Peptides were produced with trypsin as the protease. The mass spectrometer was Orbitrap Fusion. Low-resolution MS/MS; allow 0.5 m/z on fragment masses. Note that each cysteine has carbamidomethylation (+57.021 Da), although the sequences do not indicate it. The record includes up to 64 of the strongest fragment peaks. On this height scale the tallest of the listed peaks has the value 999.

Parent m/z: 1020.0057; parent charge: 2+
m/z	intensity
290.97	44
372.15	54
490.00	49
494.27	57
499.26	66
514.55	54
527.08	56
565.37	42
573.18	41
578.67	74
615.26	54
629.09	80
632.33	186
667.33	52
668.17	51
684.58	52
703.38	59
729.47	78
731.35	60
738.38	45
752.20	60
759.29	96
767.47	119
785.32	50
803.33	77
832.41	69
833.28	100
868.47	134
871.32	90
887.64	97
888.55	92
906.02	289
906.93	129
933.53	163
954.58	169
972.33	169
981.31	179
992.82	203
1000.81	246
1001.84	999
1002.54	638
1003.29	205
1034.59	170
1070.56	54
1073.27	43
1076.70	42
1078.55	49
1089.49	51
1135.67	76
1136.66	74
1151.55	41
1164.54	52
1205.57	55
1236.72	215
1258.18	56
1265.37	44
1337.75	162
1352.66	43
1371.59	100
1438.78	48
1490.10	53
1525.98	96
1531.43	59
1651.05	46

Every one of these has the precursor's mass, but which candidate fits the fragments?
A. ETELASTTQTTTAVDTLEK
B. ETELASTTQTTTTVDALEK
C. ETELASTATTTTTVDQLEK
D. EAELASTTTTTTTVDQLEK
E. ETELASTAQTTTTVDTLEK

D (EAELASTTTTTTTVDQLEK). Matched b and y ions stand at 4 for A, 3 for B, 9 for C, 13 for D and 5 for E.

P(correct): 99%
Ions assigned: y4-H2O = 499.26, y5-NH3 = 615.26, y5 = 632.33, y6 = 731.35, b8-H2O = 785.32, b8 = 803.33, y7 = 832.41, y8 = 933.53, y9 = 1034.59, a11 = 1078.55, y10 = 1135.67, y11 = 1236.72, y12 = 1337.75, y13 = 1438.78, y14 = 1525.98